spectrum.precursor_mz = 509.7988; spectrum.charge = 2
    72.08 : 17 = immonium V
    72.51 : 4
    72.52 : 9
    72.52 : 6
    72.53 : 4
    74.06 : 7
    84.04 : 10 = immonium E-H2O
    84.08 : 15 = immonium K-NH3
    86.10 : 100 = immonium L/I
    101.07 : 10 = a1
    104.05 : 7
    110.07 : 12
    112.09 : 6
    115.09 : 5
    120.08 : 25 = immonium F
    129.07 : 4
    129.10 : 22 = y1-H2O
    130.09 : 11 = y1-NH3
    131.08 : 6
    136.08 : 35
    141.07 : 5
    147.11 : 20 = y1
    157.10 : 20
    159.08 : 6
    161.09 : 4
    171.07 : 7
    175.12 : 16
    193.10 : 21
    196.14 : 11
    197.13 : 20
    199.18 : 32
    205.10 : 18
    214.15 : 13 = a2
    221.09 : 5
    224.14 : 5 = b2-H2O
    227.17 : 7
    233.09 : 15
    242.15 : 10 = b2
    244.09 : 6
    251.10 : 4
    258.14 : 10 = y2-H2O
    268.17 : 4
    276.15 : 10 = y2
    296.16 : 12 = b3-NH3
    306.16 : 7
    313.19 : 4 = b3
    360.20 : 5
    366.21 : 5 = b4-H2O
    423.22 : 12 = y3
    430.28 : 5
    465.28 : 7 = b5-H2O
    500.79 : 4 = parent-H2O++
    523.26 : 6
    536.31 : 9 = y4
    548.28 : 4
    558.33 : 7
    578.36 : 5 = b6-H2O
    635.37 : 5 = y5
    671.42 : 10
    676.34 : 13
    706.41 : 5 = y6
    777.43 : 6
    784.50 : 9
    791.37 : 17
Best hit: QLAAVLFEK
Est. probability: 99%
Mods: none; Molecular formula: C48H79N11O13; Error: -2.8 ppm; Backbone bonds with an ion: 7 of 8; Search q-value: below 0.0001; Protein: DNA polymerase I (polA, A0A0K2GIU7); Position in protein: 532-540; Measured neutral mass: 1017.583 Da; Stretches of unproven order: Q1-L2
Likely interfering peptide: TMLLQAIAR, 2+, precursor 508.80. Ions: y1 175.12, b2 233.09, y4 430.28, y5 558.33, y6 671.42, y7 784.50

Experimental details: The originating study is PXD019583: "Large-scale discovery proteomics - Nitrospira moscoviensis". Taxonomy: Nitrospira moscoviensis. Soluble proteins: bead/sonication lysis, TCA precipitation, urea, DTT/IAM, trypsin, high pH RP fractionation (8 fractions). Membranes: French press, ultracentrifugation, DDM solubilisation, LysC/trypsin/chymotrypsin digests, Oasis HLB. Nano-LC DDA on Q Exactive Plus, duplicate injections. The sample: run type: fraction series; strain: M-1; genome: NZ_CP011801.1; material: cells; medium: NOB mineral salts medium with nitrite; setting: membrane bioreactor, steady state; extract: soluble protein fraction, high pH reversed-phase fractionated; fraction: high pH fraction 8. The enzyme used for digestion was trypsin.